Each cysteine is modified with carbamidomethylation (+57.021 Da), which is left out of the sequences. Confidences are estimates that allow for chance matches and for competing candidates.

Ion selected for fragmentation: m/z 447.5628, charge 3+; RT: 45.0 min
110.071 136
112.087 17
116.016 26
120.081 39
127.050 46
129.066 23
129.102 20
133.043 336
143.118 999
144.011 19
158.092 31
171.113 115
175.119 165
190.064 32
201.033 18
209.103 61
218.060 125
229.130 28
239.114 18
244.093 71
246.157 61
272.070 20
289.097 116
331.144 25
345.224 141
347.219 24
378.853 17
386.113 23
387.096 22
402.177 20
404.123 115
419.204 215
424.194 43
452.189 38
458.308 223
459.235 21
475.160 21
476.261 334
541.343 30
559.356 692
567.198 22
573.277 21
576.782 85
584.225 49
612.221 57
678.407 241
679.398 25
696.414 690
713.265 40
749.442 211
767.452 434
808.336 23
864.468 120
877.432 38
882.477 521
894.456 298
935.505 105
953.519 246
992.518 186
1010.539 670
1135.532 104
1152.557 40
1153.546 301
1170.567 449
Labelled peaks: 175.119: y_1, 246.157: y_2, 345.224: y_3, 458.308: y_4, 559.356: y_5, 696.414: y_6, 767.452: y_7, 882.477: y_8, 953.519: y_9, 1010.539: y_10, 1170.567: y_11, 171.113: b_2, 331.144: b_3, 158.092: y_1-17, 229.130: y_2-17, 541.343: y_5-18, 678.407: y_6-18, 749.442: y_7-18, 864.468: y_8-18, 935.505: y_9-18, 992.518: y_10-18, 1152.557: y_11-18, 1153.546: y_11-17, 576.782: y_11-18^2, 143.118: a_2, 129.066: int GA, 190.064: int CG-28, 209.103: int AH, 218.060: int CG, 239.114: int HT, 244.093: int GAD, 289.097: int CGA, 402.177: int ICGA, 404.123: int CGAD, 110.071: imm(H), 112.087: imm(R-17), 133.043: imm(C(cam))
Top hit: GICGADAHTIVAR, 99%
Modified residues: only the fixed ones; Elemental formula: C55H93N19O18S; Calculated mass: 1339.6667 Da; Share of listed intensity explained: 83%; Bonds covered: 11 of 12; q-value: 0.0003

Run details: Proteolysis: trypsin. The peptides were measured on Orbitrap Exploris 480.